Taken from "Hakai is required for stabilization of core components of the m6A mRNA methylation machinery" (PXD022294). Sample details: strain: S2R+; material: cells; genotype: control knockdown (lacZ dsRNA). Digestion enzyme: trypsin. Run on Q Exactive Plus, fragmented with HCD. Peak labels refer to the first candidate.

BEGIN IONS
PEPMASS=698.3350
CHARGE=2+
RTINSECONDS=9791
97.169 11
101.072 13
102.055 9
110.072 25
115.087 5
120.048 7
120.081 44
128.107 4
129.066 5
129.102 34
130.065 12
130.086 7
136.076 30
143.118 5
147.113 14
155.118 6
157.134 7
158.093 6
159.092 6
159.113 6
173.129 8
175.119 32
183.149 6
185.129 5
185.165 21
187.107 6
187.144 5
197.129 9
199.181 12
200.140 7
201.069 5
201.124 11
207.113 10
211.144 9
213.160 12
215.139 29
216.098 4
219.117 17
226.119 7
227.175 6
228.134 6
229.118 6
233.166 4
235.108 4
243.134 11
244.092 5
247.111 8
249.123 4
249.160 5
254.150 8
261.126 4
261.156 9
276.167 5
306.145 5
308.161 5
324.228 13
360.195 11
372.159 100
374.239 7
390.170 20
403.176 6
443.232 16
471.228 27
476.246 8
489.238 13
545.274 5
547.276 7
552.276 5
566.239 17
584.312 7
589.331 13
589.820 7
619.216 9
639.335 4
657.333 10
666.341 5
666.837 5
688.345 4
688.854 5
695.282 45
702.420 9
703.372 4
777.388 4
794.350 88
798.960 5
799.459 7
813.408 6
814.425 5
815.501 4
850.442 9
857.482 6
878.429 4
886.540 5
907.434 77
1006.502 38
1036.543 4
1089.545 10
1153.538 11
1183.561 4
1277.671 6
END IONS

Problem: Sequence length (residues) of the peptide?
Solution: Its length is 10 residues.

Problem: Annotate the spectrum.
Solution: 175.119 [y1], 403.176 [y2], 566.239 [y3], 695.282 [y4], 794.350 [y5], 907.434 [y6], 1006.502 [y7], 1153.538 [y8], 243.134 [b2], 390.170 [b3], 489.238 [b4], 158.093 [y1-NH3], 1089.545 [y8-CH4SO], 372.159 [b3-H2O], 471.228 [b4-H2O], 584.312 [b5-H2O], 102.055 [a1], 215.139 [a2], 666.341 [parent-CH4SO^2+], 185.165 [internal VI-CO], 201.124 [internal VE-CO], 213.160 [internal VI], 219.117 [internal M[+15.9949]V-CO], 229.118 [internal VE], 247.111 [internal M[+15.9949]V], 261.126 [internal LM[+15.9949]], 360.195 [internal LM[+15.9949]V], 136.076 [imm. Y], 666.837 [parent-CH4SO^2+ M+1]

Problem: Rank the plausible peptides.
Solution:
  ELM[+15.9949]VIVEYC[+125.0477]R (0.99)

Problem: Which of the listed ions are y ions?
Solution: y1, y2, y3, y4, y5, y6, y7 and y8.